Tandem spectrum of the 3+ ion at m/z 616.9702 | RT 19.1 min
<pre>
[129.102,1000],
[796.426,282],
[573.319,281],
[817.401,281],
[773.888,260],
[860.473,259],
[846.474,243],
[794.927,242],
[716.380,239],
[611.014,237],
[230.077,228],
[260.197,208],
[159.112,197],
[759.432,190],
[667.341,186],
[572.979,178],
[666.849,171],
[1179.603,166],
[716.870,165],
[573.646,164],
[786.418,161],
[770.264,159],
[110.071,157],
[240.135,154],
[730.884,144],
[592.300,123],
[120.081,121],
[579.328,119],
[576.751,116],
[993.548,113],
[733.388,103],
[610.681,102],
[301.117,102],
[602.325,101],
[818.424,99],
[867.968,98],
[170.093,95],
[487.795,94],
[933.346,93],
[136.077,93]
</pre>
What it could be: {"GGTSDVEVNEKKDRVTD": "fairly confident, 90%"}
PTMs: none
Molecular formula: C74H125N23O32
Precursor error: +1.4 ppm
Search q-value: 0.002
From protein: 60 kDa heat shock protein, mitochondrial (HSPD1, P10809)
Order not shown by the fragments: G1-T3, V8-K11, K12-D17
Interpreted peaks: 602.325 = y10++; 666.849 = y11++; 716.380 = y12++; 733.388 = y6; 773.888 = y13++; 817.401 = y14++

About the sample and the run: Species listed for the study: Escherichia coli and Homo sapiens. Enzyme field: none; sample not digested. The peptide ions were fragmented by HCD; the mass spectrometer was Orbitrap Exploris 480.